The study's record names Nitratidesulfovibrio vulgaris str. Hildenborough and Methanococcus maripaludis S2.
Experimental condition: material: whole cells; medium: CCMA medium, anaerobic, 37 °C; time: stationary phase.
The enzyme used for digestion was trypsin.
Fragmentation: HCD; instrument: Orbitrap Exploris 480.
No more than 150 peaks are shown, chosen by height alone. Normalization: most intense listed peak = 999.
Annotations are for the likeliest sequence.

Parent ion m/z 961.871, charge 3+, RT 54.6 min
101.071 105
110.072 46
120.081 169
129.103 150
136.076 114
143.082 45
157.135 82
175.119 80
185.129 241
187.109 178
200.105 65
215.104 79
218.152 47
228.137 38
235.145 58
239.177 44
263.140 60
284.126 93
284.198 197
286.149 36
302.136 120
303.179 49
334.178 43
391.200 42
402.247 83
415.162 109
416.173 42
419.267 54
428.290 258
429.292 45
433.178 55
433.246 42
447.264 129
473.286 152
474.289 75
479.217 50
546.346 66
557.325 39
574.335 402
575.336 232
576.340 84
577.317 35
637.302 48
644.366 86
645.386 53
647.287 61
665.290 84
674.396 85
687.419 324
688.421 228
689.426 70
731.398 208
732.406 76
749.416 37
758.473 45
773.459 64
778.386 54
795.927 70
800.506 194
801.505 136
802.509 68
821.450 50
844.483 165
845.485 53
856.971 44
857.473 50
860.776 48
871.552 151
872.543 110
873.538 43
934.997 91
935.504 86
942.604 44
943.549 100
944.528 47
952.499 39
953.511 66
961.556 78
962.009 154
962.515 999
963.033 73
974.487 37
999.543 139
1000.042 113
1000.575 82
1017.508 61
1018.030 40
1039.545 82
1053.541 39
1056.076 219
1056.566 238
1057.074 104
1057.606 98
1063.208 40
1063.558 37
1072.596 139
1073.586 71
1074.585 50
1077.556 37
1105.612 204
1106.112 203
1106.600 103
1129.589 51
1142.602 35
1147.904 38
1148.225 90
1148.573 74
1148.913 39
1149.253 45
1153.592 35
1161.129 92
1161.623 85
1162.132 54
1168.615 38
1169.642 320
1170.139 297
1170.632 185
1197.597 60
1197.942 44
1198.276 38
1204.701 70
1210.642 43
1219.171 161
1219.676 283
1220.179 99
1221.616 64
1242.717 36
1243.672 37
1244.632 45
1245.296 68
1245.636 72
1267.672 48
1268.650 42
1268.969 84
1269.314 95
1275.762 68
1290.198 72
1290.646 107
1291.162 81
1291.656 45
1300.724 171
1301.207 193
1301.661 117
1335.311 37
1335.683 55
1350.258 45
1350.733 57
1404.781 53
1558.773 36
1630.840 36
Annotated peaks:
- Q immonium, 101.071
- y1-H2O, 129.103
- Y immonium, 136.076
- a2, 157.135
- b2, 185.129
- y2, 218.152
- b3, 284.198
- internal-AVY, 334.178
- internal-YVQ, 391.200
- a4, 419.267
- y4, 428.290
- y4 M+1, 429.292
- internal-AVYV, 433.246
- b4, 447.264
- y5, 557.325
- y6, 644.366
- b6, 674.396
- y7, 731.398
- y7 M+1, 732.406
- b7, 773.459
- y15^2, 821.450
- y8, 844.483
- y8 M+1, 845.485
- b15^2, 856.971
- b15^2 M+1, 857.473
- y9, 943.549
- y18^2, 999.543
- y18^2 M+1, 1000.042
- y19^2, 1056.076
- y10, 1072.596
- y20^2, 1105.612
- y20^2 M+1, 1106.112
- y21-NH3^2, 1161.129
- y21-NH3^2 M+1, 1161.623
- y21-NH3^2 M+2, 1162.132
- y21^2, 1169.642
- y21^2 M+1, 1170.139
- y21^2 M+2, 1170.632
- y22^2, 1219.171
- b22-H2O^2, 1219.676
- b22-H2O^2 M+1, 1220.179
- b11, 1242.717
- y23^2, 1300.724
- y24^2, 1350.258
Peptide call: LAVYVQVLENLQREGVEVISSEPLAK
Chance of being right: 99%
Modifications: none | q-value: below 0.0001 | Species: Nitratidesulfovibrio vulgaris | Observed mass: 2882.591 Da